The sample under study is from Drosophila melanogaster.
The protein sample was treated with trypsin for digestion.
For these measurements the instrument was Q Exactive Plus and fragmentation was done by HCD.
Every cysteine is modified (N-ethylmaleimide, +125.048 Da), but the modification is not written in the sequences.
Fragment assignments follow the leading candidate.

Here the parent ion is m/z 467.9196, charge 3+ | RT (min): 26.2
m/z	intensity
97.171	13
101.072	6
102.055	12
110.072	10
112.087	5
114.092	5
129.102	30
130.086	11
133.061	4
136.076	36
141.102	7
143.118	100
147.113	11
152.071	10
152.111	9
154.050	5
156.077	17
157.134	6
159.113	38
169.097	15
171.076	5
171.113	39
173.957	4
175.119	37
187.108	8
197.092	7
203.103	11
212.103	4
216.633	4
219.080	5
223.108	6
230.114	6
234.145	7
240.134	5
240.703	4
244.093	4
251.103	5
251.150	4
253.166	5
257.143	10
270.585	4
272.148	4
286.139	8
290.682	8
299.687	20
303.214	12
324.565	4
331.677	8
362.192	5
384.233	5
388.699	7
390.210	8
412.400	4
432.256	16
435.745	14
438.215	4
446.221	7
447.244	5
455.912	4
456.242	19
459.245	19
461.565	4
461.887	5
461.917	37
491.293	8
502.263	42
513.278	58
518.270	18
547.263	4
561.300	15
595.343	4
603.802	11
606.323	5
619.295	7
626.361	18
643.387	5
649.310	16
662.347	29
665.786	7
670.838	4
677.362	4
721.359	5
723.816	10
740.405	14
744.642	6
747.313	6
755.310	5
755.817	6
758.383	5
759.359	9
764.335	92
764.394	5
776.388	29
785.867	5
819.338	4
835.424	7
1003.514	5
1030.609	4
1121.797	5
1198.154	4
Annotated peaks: 102.055 (immonium E) | 112.087 (immonium R-NH3) | 152.111 (y(2)++) | 175.119 (y(1)) | 216.633 (y(3)++) | 253.166 (b(2)-NH3) | 257.143 (b(4)++) | 272.148 (y(4)-H2O++) | 303.214 (y(2)) | 331.677 (y(5)++) | 362.192 (b(6)-NH3++) | 384.233 (b(3)) | 388.699 (y(6)++) | 432.256 (y(3)) | 461.917 (parent-H2O+++) | 513.278 (b(4)) | 561.300 (y(4)) | 626.361 (b(5)) | 662.347 (y(5)) | 740.405 (b(6)) | 758.383 (y(6)-H2O) | 759.359 (y(6)-NH3) | 776.388 (y(6))
Candidates:
  LRNEINTEEKR, very strong
Calculated mass: 1400.7372 Da
Share of listed intensity explained: 28%
Bond coverage: 8 of 10
Protein: FACT complex subunit spt16 (dre4, Q8IRG6)
Order not shown by the fragments: L1-N3